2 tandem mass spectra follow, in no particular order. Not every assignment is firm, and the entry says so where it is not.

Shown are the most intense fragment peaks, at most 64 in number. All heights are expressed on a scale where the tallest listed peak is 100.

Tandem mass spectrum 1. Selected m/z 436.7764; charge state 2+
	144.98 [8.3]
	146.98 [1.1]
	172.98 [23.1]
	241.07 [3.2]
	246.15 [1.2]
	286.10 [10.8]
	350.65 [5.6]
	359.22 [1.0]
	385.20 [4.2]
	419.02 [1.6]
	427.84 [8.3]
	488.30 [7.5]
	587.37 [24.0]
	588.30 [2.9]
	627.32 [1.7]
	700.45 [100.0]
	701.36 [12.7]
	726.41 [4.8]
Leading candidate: TAELLVVK, probability 90%
Mass error: +0.4 ppm; Backbone bonds with an ion: 4 of 7; Protein match: Sodium-dependent noradrenaline transporter (SLC6A2, P23975); Taxon: Homo sapiens
Assignments:
mz,ion
700.45,y6
172.98,b2
701.36,y6 13C
286.10,y5 2+
144.98,a2
427.84,precursor-H2O 2+
350.65,y6 2+
726.41,b7
627.32,b6
246.15,y2

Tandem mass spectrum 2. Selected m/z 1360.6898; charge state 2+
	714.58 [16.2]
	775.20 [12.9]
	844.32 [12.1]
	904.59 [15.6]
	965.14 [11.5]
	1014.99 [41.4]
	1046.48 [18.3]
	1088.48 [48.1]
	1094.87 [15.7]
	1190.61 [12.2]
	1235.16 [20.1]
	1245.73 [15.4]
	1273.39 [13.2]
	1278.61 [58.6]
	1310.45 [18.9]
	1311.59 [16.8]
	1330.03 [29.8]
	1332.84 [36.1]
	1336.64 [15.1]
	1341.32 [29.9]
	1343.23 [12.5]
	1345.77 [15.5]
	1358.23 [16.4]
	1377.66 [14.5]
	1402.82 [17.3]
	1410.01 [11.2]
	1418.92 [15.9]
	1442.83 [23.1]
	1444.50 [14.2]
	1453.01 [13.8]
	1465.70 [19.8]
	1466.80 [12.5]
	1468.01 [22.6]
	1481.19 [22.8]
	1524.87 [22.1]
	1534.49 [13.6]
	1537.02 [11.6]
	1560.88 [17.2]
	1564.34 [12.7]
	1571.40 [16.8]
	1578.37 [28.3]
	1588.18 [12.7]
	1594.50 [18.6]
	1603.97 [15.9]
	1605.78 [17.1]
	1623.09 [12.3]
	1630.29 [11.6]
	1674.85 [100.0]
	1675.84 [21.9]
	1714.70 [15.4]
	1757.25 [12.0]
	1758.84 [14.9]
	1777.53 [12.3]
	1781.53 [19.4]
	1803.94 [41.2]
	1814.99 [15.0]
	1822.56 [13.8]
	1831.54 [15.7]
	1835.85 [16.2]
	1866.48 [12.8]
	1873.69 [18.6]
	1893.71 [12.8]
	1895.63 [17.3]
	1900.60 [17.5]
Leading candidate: unassigned

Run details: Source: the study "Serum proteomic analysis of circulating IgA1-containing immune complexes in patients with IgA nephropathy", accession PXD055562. Species sampled: Homo sapiens. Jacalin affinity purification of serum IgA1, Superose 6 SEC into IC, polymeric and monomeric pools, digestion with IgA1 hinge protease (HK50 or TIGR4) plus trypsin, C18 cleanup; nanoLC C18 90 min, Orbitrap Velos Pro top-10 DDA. The peptides come from proteins digested with trypsin. The mass spectrometer was LTQ Orbitrap Velos. Fragment tolerance: 0.5 m/z.